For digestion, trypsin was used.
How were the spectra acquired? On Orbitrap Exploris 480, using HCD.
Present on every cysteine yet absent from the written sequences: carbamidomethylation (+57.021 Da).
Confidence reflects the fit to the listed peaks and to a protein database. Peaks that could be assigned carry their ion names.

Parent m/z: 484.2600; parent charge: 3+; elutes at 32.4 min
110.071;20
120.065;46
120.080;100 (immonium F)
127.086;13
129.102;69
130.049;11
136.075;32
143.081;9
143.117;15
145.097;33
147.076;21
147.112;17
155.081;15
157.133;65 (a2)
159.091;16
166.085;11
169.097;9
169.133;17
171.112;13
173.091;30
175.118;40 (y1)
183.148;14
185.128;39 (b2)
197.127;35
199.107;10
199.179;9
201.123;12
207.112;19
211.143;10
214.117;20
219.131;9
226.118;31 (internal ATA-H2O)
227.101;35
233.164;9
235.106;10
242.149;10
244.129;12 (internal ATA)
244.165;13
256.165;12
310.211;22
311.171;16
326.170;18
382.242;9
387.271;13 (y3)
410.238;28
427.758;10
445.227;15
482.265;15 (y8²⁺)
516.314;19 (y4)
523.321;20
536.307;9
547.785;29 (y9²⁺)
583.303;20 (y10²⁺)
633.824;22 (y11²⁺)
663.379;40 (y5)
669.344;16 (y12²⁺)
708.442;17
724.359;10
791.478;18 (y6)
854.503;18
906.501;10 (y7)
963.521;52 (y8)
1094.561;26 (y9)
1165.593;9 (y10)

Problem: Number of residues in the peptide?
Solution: It has 13 residues.

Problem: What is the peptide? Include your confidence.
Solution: IATAMGDKFELVR (confidence 99%)

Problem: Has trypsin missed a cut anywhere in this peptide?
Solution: 1, namely after K8.

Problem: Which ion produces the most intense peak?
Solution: m/z 120.080, ion immonium F, the immonium ion of phenylalanine.